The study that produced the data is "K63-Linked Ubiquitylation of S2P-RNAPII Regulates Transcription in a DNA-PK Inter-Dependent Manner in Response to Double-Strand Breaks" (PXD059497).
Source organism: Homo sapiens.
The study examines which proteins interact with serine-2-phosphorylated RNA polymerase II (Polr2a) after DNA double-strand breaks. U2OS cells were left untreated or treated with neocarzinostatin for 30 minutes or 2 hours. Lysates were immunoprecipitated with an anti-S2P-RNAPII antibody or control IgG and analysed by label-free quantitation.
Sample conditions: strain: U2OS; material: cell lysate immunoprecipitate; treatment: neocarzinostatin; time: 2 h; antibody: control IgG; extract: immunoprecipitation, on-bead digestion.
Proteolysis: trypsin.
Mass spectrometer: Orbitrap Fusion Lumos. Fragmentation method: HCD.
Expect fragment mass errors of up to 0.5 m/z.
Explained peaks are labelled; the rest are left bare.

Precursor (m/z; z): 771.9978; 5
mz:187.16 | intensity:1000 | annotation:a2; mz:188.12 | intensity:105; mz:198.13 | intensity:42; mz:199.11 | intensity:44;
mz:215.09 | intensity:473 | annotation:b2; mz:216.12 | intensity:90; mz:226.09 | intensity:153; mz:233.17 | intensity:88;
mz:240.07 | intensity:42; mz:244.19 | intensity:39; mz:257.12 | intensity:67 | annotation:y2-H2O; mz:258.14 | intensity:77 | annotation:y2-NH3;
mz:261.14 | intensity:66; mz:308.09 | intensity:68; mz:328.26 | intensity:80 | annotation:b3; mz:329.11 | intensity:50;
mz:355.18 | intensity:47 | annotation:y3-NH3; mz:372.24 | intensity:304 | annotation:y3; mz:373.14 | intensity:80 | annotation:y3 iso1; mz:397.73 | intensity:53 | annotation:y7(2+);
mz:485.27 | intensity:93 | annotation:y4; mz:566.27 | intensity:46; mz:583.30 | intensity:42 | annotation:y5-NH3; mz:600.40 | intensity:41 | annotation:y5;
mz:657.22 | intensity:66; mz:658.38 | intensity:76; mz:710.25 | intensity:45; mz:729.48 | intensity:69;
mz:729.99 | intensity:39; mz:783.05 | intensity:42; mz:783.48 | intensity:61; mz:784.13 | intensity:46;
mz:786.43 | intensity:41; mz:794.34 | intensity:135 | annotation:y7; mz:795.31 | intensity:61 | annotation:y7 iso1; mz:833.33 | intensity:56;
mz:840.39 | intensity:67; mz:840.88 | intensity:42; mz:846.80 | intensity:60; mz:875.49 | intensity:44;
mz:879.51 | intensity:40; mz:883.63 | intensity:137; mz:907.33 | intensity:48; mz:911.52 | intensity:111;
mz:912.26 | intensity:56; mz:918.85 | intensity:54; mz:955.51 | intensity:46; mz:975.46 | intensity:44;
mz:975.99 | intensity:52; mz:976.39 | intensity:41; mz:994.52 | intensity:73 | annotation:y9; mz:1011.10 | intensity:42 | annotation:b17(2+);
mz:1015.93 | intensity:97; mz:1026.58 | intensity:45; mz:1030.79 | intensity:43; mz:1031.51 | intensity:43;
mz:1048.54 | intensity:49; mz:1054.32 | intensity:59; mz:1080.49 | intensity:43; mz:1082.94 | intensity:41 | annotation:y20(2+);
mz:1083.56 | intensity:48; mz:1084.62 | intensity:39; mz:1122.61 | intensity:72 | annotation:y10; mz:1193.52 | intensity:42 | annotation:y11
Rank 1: TIIFC[Carbamidomethyl]ETKKEAQELSQNSAIKQDAQSLHGDIPQK [almost certain]
Modified residues: carbamidomethylation on C5
Matched intensity: 51%
Protein match: Nucleolar RNA helicase 2 (DDX21, Q9NR30)
Taxon: Homo sapiens
Observed mass: 3854.953 Da
Order taken from the database: T1-I2, F4-L14, S15-N17, S18-D23, S26-L27, H28-G29, P32-K34